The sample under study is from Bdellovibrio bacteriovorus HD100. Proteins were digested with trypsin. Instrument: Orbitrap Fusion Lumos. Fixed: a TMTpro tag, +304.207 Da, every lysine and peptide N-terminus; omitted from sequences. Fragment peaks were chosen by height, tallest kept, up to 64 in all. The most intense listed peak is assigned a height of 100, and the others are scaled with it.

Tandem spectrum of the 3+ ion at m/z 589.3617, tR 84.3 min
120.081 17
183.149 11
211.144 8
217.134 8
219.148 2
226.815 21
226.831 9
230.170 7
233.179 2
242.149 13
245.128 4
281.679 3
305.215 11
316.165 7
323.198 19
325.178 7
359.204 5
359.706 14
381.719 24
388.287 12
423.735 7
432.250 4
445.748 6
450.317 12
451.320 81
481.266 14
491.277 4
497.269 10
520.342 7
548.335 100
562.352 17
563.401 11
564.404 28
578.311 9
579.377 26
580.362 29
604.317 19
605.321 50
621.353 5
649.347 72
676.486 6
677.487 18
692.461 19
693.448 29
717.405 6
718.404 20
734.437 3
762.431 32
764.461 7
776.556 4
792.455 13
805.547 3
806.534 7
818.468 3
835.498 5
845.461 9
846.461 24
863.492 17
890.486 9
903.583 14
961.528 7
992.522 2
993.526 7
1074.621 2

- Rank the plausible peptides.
  ADSALQALLQK
Confidence: almost certain, 99%

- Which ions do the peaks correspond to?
  y2-NH3^2 = 281.679, whole tag = 305.215, y1 = 451.320, b2 = 491.277, y2-NH3 = 562.352, b3 = 578.311, y2 = 579.377, a4 = 621.353, b4 = 649.347, y3 = 692.461, a5 = 734.437, b5 = 762.431, y4 = 805.547, b6 = 890.486, b7 = 961.528, b8 = 1074.621

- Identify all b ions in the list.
  b2, b3, b4, b5, b6, b7 and b8.

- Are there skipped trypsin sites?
  None present.

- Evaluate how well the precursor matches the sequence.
  Calc. m/z 589.3604, error +2.1 ppm.